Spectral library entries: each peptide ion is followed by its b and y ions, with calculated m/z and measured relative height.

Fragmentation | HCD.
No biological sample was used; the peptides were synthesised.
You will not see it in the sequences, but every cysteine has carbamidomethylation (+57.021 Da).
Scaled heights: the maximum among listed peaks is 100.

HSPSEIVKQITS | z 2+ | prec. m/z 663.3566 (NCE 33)
106.050;2 y(1), 207.098;7 y(2), 225.098;100 b(2), 320.182;2 y(3), 503.769;12 b(9)++, 538.226;5 b(5), 551.311;12 y(10)++, 560.311;8 b(10)++, 576.335;14 y(5), 651.310;13 b(6)
675.404;4 y(6), 750.378;22 b(7), 878.473;13 b(8), 1006.532;3 b(9), 1101.615;22 y(10)

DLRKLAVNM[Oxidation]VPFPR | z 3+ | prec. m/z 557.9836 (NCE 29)
175.119;1 y(1), 258.650;12 y(4)++, 272.172;4 y(2), 349.221;1 b(6)++, 398.756;5 b(7)++, 419.240;3 y(3), 438.723;2 y(7)++, 455.777;2 b(8)++, 513.314;1 b(4), 516.293;100 y(4)
529.295;14 b(9)++, 578.829;9 b(10)++, 615.361;10 y(5), 626.398;1 b(5), 697.436;3 b(6), 762.397;3 y(6), 796.504;4 b(7), 876.440;3 y(7), 910.547;1 b(8)

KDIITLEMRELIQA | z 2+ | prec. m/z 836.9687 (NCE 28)
218.114;33 y(2), 244.129;31 b(2), 331.198;11 y(3), 357.213;44 b(3), 470.297;38 b(4), 571.345;11 b(5), 615.332;16 b(10)++, 671.874;54 b(11)++, 684.429;12 b(6), 728.416;72 b(12)++
729.425;16 y(6), 792.445;100 b(13)++, 813.472;12 b(7), 860.466;26 y(7), 989.508;36 y(8), 1100.613;6 b(9), 1102.593;34 y(9), 1203.640;70 y(10), 1316.724;24 y(11), 1342.740;14 b(11)
1429.808;7 y(12), 1455.824;14 b(12)

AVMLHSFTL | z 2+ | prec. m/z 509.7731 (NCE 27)
132.102;50 y(1), 171.113;50 b(2), 233.150;37 y(2), 302.153;6 b(3), 415.237;2 b(4), 424.720;4 y(7)++, 444.226;2 b(8)++, 467.250;2 y(4), 474.255;2 y(8)++, 552.296;12 b(5)
604.309;18 y(5), 639.328;12 b(6), 786.397;20 b(7), 848.433;100 y(7), 887.444;33 b(8), 947.502;6 y(8)

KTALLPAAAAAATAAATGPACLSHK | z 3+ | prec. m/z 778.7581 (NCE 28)
147.113;17 y(1), 284.172;12 y(2), 371.204;12 y(3), 406.708;12 y(7)++, 414.271;17 b(4), 419.263;17 b(9)++, 435.219;8 y(8)++, 454.782;50 b(10)++, 485.742;12 y(9)++, 490.300;50 b(11)++
521.261;12 y(10)++, 525.819;29 b(12)++, 527.355;62 b(5), 556.779;8 y(11)++, 576.343;29 b(13)++, 592.298;8 y(12)++, 611.861;8 b(14)++, 647.380;29 b(15)++, 733.422;8 b(17)++, 766.482;8 b(8)
812.408;58 y(7), 837.519;17 b(9), 869.430;88 y(8), 904.460;38 y(20)++, 908.556;21 b(10), 961.002;8 y(21)++, 970.477;100 y(9), 979.594;17 b(11), 1041.515;54 y(10), 1050.631;21 b(12)
1112.552;62 y(11), 1183.589;29 y(12), 1222.715;8 b(14), 1284.636;21 y(13), 1355.674;8 y(14)

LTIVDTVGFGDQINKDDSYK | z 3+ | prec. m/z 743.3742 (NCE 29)
147.113;11 y(1), 215.139;52 b(2), 310.176;5 y(2), 328.223;8 b(3), 397.208;22 y(3), 427.292;5 b(4), 512.235;12 y(4), 542.318;2 b(5), 555.775;3 y(9)++, 627.262;8 y(5)
641.799;11 y(11)++, 715.333;11 y(12)++, 743.844;76 y(13)++, 755.357;4 y(6), 793.378;29 y(14)++, 843.902;39 y(15)++, 869.400;14 y(7), 901.416;100 y(16)++, 950.950;87 y(17)++, 982.484;7 y(8)
1007.492;48 y(18)++, 1058.016;11 y(19)++, 1110.543;10 y(9), 1225.570;4 y(10), 1282.591;21 y(11), 1429.659;6 y(12), 1486.681;18 y(13), 1585.749;3 y(14)